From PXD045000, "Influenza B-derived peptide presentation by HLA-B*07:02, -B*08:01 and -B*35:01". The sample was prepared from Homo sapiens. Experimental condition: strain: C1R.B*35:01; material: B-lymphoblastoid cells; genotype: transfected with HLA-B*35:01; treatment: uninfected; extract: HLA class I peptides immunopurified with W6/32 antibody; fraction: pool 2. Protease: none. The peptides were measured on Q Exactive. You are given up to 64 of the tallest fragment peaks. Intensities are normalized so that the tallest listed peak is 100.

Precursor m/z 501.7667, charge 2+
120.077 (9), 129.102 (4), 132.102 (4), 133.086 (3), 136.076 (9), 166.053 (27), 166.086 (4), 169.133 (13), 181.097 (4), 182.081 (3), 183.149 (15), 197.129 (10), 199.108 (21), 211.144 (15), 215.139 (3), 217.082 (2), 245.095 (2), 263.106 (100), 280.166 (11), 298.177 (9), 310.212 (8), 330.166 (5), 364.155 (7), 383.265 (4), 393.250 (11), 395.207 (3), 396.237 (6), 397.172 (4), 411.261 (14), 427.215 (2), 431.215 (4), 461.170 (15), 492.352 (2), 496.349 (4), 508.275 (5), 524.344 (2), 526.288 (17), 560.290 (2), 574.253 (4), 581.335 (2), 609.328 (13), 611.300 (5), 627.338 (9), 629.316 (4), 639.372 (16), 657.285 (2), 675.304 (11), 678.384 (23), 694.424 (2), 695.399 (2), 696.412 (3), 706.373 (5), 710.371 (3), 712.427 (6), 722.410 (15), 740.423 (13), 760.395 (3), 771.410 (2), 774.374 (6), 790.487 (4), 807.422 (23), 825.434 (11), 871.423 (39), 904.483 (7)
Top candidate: LPVTLDTPM[+15.9949] (confidence 99%)
Modified residues: oxidation on M9; Elemental formula: C44H75N9O15S; Calculated mass: 1001.5103 Da; Precursor mass error: +8.5 ppm; Bond coverage: 7 of 8; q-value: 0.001; Species: Homo sapiens; Observed mass: 1001.519 Da
Assigned peaks: 166.053 y1; 169.133 internal PV-CO; 183.149 a2; 197.129 internal PV; 199.108 y2-CH4SO; 211.144 b2; 215.139 internal TL; 217.082 internal DT; 245.095 y2-H2O; 263.106 y2; 280.166 internal PVT-H2O; 298.177 internal PVT; 310.212 b3; 330.166 internal TLD; 364.155 y3; 383.265 a4; 393.250 b4-H2O; 411.261 b4; 431.215 internal TLDT; 461.170 y4-H2O; 496.349 a5; 524.344 b5; 526.288 internal PVTLD; 574.253 y5-H2O; 627.338 internal PVTLDT; 629.316 y6-CH4SO; 639.372 b6; 675.304 y6-H2O; 712.427 a7; 722.410 b7-H2O; 740.423 b7; 774.374 y7-H2O; 825.434 y8-CH4SO; 871.423 y8-H2O